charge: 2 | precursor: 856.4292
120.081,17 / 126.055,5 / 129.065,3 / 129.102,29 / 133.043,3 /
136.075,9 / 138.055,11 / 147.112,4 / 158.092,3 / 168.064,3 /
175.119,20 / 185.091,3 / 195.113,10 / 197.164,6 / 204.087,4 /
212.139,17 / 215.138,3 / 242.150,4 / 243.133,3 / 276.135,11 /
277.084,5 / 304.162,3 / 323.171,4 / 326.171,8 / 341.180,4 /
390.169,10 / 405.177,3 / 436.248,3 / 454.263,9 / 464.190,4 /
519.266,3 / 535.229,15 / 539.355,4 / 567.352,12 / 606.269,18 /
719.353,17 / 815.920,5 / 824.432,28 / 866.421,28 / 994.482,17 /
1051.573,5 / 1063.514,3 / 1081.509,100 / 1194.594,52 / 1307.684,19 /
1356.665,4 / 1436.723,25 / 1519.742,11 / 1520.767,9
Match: KM[+15.9949]ELISQFLAAC[+57.0215]ER, probability 99%
Modified residues: oxidation on M2 and carbamidomethylation on C12
Mass error: +0.3 ppm
Source protein: Transgelin (DPMN_050046, A0A9D4CG07)
Location: 88-101
Protein's organism: Dreissena polymorpha
Precursor neutral mass: 1710.844 Da
Fragment annotation:
imm F 120.08
imm C(cam) 133.04
y1-NH3 158.09
y1 175.12
b2-CH4SO 212.14
EL-CO internal 215.14
EL internal 243.13
b2 276.14
M[+15.9949]E internal 277.08
y2 304.16
b3-CH4SO 341.18
M[+15.9949]EL internal 390.17
b3 405.18
y3 464.19
y4 535.23
b5-CH4SO 567.35
y5 606.27
y6 719.35
p-CH4SO++ 824.43
y7 866.42
y8 994.48
y9 1081.51
y10 1194.59
y11 1307.68
y12 1436.72
b13-H2O 1519.74

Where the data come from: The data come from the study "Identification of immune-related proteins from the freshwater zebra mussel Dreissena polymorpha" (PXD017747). The sample comes from Dreissena polymorpha. Peptides were produced with trypsin as the protease. Note that the instrument was Q Exactive HF.